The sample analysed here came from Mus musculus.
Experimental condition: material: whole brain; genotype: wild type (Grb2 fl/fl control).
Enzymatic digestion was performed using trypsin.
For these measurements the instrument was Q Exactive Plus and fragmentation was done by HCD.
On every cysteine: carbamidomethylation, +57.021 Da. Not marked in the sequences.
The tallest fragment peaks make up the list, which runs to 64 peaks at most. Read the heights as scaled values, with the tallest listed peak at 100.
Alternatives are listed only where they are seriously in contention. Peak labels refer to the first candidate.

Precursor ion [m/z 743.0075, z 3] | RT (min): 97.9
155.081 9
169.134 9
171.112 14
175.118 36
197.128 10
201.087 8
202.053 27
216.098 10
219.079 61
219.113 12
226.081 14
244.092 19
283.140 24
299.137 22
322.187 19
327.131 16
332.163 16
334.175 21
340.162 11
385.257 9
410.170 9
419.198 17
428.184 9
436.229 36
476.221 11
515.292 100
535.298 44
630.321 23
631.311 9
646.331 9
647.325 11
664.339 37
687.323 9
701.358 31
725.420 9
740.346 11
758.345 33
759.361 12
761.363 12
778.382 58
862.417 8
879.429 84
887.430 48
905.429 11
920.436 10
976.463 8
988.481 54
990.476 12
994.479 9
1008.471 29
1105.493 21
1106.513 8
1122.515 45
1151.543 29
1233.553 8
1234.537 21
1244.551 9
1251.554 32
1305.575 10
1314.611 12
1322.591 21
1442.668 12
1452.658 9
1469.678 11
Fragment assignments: 879.429 y7 | 219.079 b2 | 778.382 y6 | 1122.515 y9 | 535.298 y4 | 664.339 y5 | 436.229 y3 | 175.118 y1 | 758.345 b8 | 1251.554 y10 | 1008.471 y8 | 283.140 int. PGQ | 1234.537 y10-17 | 1322.591 y11 | 1105.493 b11 | 322.187 y2 | 244.092 int. EN | 419.198 b4 | 332.163 b3 | 226.081 int. EN-18 | 761.363 y6-17 | 219.113 int. FA | 476.221 b5 | 340.162 int. GPGQ | 1305.575 y11-17 | 216.098 int. TN | 155.081 b2-64 | 646.331 y5-18 | 1233.553 y10-18 | 201.087 int. AE | 976.463 b10
Putative IDs:
* AM(+15.99)LSGPGQFAENETNEVNFR (confidence 99%)
Theoretical neutral mass: 2226.0011 Da
Precursor mass error: -0.2 ppm
Bond coverage: 16 of 19
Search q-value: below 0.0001
Taxon: Mus musculus
Measured neutral mass: 2226.001 Da
Order not fixed by the main ion series: A1-M2, P6-Q8